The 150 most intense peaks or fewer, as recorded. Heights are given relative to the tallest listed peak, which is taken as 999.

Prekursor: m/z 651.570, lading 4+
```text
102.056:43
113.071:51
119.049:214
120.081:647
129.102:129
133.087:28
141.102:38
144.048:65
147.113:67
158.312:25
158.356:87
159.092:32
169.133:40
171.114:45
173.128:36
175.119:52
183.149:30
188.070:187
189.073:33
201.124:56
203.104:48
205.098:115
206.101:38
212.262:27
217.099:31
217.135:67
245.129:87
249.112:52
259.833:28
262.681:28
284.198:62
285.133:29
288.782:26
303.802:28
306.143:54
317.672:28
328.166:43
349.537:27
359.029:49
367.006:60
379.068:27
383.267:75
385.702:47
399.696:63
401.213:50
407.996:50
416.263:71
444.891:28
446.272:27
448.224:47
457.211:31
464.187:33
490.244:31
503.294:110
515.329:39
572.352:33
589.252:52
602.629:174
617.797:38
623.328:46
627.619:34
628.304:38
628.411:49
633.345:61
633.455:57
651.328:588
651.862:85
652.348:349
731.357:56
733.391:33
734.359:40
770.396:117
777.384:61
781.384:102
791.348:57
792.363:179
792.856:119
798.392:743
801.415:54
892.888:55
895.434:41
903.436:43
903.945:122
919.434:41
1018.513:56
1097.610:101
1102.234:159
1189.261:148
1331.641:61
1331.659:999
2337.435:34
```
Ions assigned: y1 +K = 147.113, y4 +KNG = 446.272, y5 +G = 503.294, y6 2+ +M = 317.672, y7 +V = 733.391, y12 2+ = 617.797, y13 +P = 1331.659, y15 2+ +TE = 781.384, y17 2+ +PF = 903.436, y17 3+ = 602.629, b6 = 798.392, b6 2+ = 399.696, b7 +P = 895.434, b7 2+ = 448.224, y1-H2O = 129.102, b10-NH3 2+ = 628.304, a6 = 770.396, internal FP = 245.129, imm E = 102.056, imm F = 120.081
Candidates, best first:
* FRPSYFPFTEPSAEVDVMGKNGK - 90%
Elemental formula: C119H175N29O35S; Monoisotopic mass: 2602.2526 Da; Matched intensity: 42%; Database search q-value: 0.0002; From protein: Phenylalanine--tRNA ligase alpha subunit (pheS, P67037); Position in protein: 243-265; Protein's organism: Escherichia coli; Neutral mass: 2602.251 Da; Order taken from the database: F1-F6, T9-E10, S12-D16, K20-G22

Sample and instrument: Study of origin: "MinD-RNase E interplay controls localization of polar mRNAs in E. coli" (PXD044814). The sample was taken from Escherichia coli. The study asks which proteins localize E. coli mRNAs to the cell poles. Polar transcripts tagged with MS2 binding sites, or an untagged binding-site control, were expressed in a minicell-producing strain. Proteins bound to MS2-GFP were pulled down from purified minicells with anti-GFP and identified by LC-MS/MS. Sample conditions: strain: chi1488 (minicell-producing); material: minicells (cell poles); extract: anti-GFP pull-down of MS2-GFP-bound RNA, on-bead tryptic digest. For digestion, trypsin was used. Spectra were acquired on Q Exactive Plus. Fragments with a clear isotope pattern were recalculated as singly charged ions.